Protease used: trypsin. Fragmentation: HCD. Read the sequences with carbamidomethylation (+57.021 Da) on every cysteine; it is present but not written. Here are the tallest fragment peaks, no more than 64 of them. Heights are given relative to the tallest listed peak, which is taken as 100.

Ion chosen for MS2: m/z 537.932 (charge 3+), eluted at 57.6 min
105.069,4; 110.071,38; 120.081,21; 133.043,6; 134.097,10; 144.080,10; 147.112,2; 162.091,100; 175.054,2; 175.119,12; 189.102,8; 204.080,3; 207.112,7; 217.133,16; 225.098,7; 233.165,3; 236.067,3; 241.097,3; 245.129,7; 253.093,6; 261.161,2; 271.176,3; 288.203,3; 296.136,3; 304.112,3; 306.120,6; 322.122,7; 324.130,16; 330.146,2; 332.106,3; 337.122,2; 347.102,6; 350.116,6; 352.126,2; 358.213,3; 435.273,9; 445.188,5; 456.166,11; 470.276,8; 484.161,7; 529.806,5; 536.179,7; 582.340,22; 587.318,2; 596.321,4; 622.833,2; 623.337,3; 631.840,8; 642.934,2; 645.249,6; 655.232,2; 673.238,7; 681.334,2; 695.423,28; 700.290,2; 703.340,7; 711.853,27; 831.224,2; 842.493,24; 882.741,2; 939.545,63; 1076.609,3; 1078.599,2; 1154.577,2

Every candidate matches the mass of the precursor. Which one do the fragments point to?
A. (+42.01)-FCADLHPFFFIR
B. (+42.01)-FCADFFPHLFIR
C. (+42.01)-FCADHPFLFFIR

C = (+42.01)-FCADHPFLFFIR.

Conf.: secure
Assignments: H immonium 110.071, F immonium 120.081, C(cam) immonium 133.043, a(1)+ 162.091, y(1)+ 175.119, int PF-CO 217.133, int DH-CO 225.098, int FL-CO 233.165, int PF 245.129, int DH 253.093, int FL 261.161, y(2)-NH3+ 271.176, y(2)+ 288.203, a(2)+ 322.122, int ADH 324.130, b(2)-H2O+ 332.106, b(5)++ 337.122, int CAD 347.102, b(2)+ 350.116, int PFL 358.213, y(3)+ 435.273, y(7)++ 470.276, int CADH 484.161, b(4)+ 536.179, y(4)+ 582.340, y(9)-H2O++ 587.318, y(9)++ 596.321, y(10)-H2O++ 622.833, y(10)-H2O++ iso1 623.337, y(10)++ 631.840, a(5)+ 645.249, b(5)-H2O+ 655.232, b(5)+ 673.238, y(5)+ 695.423, y(11)-NH3++ 703.340, y(11)++ 711.853, y(6)+ 842.493, y(7)+ 939.545, y(8)+ 1076.609